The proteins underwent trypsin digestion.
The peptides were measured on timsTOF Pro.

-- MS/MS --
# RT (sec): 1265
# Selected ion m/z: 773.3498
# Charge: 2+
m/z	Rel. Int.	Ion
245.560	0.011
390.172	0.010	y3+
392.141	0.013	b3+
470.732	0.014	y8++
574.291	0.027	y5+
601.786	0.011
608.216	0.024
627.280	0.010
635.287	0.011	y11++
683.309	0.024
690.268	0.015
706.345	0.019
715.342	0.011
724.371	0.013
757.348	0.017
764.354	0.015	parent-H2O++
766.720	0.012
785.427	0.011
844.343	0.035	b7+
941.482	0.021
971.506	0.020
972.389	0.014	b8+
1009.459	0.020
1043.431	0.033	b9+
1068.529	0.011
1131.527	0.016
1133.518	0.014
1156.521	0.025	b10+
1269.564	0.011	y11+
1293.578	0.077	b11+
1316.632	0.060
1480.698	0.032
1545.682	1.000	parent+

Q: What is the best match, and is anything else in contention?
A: FEDVDTHQALHAY
Confidence in the match: firm

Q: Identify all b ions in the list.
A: b3, b7, b8, b9, b10 and b11.

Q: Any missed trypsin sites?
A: No, none.